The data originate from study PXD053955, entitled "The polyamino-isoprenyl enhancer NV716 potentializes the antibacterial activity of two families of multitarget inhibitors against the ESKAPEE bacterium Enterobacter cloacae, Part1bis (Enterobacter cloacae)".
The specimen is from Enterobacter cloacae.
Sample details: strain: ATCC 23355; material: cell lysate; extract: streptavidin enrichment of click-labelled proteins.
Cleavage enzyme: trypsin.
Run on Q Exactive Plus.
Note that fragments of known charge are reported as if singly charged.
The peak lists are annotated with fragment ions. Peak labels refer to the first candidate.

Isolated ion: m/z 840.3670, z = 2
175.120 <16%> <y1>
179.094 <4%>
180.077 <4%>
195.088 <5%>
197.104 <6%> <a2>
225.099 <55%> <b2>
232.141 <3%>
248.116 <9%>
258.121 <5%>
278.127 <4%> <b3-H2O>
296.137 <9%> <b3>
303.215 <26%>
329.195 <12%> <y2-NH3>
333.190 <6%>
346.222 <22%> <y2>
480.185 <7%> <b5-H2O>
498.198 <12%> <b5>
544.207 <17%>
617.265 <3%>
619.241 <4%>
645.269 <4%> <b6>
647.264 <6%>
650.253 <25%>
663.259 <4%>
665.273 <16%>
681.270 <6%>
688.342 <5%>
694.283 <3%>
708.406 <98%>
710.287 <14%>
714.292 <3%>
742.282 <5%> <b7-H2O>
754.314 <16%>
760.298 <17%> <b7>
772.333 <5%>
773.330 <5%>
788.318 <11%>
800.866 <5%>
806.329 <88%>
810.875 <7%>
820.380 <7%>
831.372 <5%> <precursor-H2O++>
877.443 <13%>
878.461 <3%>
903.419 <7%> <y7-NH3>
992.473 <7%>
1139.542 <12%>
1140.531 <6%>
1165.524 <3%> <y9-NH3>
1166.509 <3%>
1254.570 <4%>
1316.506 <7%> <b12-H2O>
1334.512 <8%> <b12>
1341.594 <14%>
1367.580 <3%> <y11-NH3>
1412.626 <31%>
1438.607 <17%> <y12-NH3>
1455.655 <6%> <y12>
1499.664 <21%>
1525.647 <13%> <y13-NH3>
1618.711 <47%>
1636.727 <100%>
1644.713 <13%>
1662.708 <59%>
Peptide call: HSASDFDTQTEDK(carb)R - good, 90%
Mods: carbamylation on K13; Chemical formula: C67H102N22O29; Matched intensity: 24%; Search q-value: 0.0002; Measured neutral mass: 1678.719 Da; Residues the ladder does not order: H1-S2, S4-D5, T8-D12